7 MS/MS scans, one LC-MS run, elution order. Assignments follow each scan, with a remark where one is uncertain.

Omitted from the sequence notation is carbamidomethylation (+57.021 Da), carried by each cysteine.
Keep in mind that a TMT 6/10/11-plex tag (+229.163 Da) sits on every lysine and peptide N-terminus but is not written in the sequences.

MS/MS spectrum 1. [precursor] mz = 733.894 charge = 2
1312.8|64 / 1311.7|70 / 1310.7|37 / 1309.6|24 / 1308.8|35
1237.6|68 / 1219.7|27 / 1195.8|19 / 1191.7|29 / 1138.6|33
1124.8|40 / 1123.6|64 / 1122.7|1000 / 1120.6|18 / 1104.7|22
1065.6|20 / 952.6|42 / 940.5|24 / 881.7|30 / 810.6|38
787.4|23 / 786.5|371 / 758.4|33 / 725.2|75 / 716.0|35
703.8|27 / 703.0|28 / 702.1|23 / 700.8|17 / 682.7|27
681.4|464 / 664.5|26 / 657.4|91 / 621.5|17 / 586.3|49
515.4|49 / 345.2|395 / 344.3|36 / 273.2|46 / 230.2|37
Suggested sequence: no reliable match

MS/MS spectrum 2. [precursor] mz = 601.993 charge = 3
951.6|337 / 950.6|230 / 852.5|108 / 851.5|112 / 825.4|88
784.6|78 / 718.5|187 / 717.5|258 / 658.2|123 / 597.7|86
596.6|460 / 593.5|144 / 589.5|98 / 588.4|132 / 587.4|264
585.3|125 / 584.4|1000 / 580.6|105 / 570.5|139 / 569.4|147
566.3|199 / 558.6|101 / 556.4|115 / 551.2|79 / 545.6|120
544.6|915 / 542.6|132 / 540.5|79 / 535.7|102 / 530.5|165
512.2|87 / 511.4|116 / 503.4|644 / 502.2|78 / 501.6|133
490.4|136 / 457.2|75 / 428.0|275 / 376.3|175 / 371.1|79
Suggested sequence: SEEEFVHINNK
Confidence in the match: 60%
Fragment matches:
951.6|337 [?] / 950.6|230 [b6] / 852.5|108 [?] / 851.5|112 [b5] / 825.4|88 [?]
784.6|78 [?] / 718.5|187 [?] / 717.5|258 [y4] / 658.2|123 [b9++] / 597.7|86 [?]
596.6|460 [?] / 593.5|144 [?] / 589.5|98 [?] / 588.4|132 [y3-NH3 isotope] / 587.4|264 [y3-NH3]
585.3|125 [?] / 584.4|1000 [?] / 580.6|105 [?] / 570.5|139 [?] / 569.4|147 [?]
566.3|199 [?] / 558.6|101 [?] / 556.4|115 [?] / 551.2|79 [y7++] / 545.6|120 [?]
544.6|915 [b7++] / 542.6|132 [?] / 540.5|79 [?] / 535.7|102 [?] / 530.5|165 [?]
512.2|87 [?] / 511.4|116 [?] / 503.4|644 [?] / 502.2|78 [?] / 501.6|133 [?]
490.4|136 [y2] / 457.2|75 [?] / 428.0|275 [y5++] / 376.3|175 [y1] / 371.1|79 [?]

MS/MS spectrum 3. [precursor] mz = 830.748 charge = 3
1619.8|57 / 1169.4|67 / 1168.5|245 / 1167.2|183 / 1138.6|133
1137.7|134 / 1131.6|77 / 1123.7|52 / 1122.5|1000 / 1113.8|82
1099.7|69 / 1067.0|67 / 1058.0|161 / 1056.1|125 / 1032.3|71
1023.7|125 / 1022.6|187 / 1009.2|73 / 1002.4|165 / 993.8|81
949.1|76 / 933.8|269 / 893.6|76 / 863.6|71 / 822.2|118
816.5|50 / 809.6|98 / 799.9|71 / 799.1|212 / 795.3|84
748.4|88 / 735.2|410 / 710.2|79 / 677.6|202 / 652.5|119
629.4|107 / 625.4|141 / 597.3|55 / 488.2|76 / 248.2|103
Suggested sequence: unassigned

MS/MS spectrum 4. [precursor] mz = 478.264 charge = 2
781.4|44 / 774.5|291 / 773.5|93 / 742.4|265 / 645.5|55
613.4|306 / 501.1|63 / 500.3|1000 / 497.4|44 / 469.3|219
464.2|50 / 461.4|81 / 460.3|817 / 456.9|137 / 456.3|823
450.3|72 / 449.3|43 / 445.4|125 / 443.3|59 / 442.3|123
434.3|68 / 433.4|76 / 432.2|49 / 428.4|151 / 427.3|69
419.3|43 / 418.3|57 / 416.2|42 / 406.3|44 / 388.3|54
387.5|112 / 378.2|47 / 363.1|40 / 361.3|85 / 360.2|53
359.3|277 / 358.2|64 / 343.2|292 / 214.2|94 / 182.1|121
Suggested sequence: not identified

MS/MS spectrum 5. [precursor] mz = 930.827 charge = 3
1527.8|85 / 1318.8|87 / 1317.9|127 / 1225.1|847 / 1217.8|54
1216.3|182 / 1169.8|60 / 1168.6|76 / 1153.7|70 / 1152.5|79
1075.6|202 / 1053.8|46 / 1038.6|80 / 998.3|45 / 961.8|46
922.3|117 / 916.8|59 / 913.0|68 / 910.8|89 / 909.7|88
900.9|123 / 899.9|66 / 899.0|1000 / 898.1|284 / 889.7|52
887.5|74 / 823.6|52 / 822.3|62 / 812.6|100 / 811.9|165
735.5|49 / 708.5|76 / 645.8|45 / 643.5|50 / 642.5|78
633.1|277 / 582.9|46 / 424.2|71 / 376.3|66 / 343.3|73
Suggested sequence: IPSDTFYDNEDTTTDKLK
Confidence in the match: 90%
Fragment matches:
1527.8|85 [?] / 1318.8|87 [?] / 1317.9|127 [?] / 1225.1|847 [?] / 1217.8|54 [?]
1216.3|182 [?] / 1169.8|60 [?] / 1168.6|76 [b8] / 1153.7|70 [?] / 1152.5|79 [?]
1075.6|202 [?] / 1053.8|46 [b7] / 1038.6|80 [?] / 998.3|45 [?] / 961.8|46 [y4]
922.3|117 [?] / 916.8|59 [?] / 913.0|68 [?] / 910.8|89 [?] / 909.7|88 [?]
900.9|123 [?] / 899.9|66 [?] / 899.0|1000 [?] / 898.1|284 [?] / 889.7|52 [?]
887.5|74 [?] / 823.6|52 [?] / 822.3|62 [?] / 812.6|100 [?] / 811.9|165 [y10++]
735.5|49 [?] / 708.5|76 [?] / 645.8|45 [?] / 643.5|50 [?] / 642.5|78 [b4]
633.1|277 [y7++ or b9-H2O++] / 582.9|46 [?] / 424.2|71 [y3++] / 376.3|66 [y1] / 343.3|73 [b1]

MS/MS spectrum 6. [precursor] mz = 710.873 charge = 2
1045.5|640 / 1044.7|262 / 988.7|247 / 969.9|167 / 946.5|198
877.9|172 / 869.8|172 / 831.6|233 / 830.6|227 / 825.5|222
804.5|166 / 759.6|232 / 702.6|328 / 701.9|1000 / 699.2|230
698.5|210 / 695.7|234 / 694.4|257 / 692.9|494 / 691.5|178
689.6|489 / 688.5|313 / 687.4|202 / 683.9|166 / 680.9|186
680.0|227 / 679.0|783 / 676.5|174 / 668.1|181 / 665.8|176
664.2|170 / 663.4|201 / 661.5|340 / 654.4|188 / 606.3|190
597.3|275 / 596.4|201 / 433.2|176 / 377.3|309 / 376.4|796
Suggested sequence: not identified

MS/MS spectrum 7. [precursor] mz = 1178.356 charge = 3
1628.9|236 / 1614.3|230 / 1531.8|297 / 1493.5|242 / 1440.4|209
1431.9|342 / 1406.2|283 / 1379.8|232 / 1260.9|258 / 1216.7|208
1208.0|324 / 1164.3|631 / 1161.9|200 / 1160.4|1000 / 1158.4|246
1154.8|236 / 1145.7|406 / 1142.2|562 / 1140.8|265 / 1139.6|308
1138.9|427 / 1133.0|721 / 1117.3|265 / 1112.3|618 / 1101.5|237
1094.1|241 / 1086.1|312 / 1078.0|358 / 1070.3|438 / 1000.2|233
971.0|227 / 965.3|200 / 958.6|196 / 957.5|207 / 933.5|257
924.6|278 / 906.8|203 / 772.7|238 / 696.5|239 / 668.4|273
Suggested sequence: no peptide assigned

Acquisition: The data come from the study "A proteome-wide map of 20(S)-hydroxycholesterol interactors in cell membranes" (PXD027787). The sample material stems from Mus musculus. Recorded for this sample: strain: NIH3T3; material: cell lysate; extract: biotinylated 20(S)-hydroxycholesterol probe pulldown; method: TMT10plex labelling, real-time search. Digestion protease: trypsin. The fragmentation method was CID. Fragment tolerance: 0.5 m/z.